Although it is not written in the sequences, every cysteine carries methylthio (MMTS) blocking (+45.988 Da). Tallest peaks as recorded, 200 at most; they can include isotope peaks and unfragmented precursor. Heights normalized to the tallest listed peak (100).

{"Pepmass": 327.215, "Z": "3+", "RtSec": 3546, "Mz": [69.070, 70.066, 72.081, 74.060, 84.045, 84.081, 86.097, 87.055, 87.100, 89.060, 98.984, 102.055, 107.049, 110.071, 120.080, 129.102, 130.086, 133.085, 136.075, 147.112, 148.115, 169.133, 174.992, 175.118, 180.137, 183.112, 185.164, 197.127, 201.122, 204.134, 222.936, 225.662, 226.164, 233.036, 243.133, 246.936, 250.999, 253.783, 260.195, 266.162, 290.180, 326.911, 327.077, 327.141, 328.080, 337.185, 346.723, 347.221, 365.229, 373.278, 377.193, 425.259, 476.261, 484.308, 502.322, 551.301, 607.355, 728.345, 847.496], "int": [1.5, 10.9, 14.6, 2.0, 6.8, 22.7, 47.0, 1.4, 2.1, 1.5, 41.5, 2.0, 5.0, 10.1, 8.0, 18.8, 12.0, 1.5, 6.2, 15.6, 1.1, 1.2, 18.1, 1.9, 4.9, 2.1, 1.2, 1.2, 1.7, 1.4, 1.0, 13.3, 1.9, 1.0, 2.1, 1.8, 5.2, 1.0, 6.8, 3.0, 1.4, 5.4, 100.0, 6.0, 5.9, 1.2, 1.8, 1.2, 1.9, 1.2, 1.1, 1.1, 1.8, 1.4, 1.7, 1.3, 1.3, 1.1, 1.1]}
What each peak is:
  147.11 y1+ +K
  74.06 y1++
  260.20 y2+ +L
  373.28 y3+ +L
  502.32 y4+ +E
  266.16 b2+ +HK
  365.23 b3+ +V
  607.36 b5+ +IE
  129.10 y1-H2O+
  130.09 y1-NH3+
  484.31 y4-H2O+
  72.08 immonium V
  84.05 immonium E-H2O
  84.08 immonium K-NH3
  86.10 immonium L/I
  102.06 immonium E
  110.07 immonium H
  87.10 immonium L/I 13C
  148.12 y1+ 13C
Assignment: HKVIELLK (0.99)
PTMs: none
Formula: C46H82N12O11
Calculated monoisotopic mass: 978.6226 Da
Matched intensity: 39%
From protein: Importin subunit beta-4 (KAP123, P40069)
Neutral mass: 978.623 Da
Stretches of unproven order: H1-K2

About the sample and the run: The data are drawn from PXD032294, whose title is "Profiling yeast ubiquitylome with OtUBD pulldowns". Species: Saccharomyces cerevisiae. Sample details: material: whole cell lysate, affinity pulldown eluate; medium: YPD; time: mid-exponential phase. Proteolysis was carried out with trypsin. The mass spectrometer used for acquisition was Q Exactive.